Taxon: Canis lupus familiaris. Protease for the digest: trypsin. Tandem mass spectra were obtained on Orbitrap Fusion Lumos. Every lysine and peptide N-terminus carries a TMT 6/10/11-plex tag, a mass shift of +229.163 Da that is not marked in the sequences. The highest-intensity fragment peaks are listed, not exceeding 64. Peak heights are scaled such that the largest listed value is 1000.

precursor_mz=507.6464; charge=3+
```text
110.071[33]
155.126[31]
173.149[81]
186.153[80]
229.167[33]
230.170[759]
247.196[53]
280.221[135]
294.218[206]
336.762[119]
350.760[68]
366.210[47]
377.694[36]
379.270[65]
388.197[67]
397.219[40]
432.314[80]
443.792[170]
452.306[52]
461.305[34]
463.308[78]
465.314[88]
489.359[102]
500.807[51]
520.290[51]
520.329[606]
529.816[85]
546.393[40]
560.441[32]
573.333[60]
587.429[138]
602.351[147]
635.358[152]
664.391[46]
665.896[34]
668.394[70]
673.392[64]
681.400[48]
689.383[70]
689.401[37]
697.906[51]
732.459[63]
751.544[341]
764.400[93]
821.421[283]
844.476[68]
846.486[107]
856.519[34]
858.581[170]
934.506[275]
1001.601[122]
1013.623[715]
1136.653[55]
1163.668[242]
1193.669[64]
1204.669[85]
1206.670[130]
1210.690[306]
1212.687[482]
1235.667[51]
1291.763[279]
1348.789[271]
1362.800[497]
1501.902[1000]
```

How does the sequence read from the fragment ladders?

Precursor m/z 507.6464 at 3+ works out to 1519.917 Da neutral mass.

Start at 19.018 (water plus a proton) and follow the y series from the C-terminus:
y2 463.308: +444.290 = a gap that fits K(+229.16) + S (order open)
y3 520.329: +57.021 = G
y4 635.358: +115.029 = D
y5 764.400: +129.042 = E
y6 821.421: +57.021 = G
y7 934.506: +113.085 = L/I
Last y ion to whole peptide (MH+): 586.42 = K(+229.16) with the terminal +229.16

Reading the b ions from the N-terminus, with a proton (1.007) as the start:
b1 587.429: +586.422 = K(+229.16) with the terminal +229.16
b? 1001.601: +414.172 = unidentified residues
From the final b ion to the full peptide (MH+, water subtracted): 501.31 = unidentified residues

So far the sequence reads KLGEDG<444.290>, with masses in place of the unread parts. Each L may be isoleucine.

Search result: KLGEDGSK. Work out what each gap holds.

SK[+229.1629] accounts for the 444.290 gap (calc. 444.290).
Whole peptide: calculated 1519.918 Da, measured 1519.917.

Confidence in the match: almost certain
Explained peaks: intact tag at 230.170 | y_3 at 520.329 | y_6 at 821.421 | y_7 at 934.506 | b_1^2 at 294.218 | b_4^2 at 443.792 | y_4 at 635.358 | b_1 at 587.429 | b_5 at 1001.601 | y_5 at 764.400 | b_6^2 at 529.816 | y_2 at 463.308 | b_2^2 at 350.760 | b_3^2 at 379.270 | b_7^2 at 573.333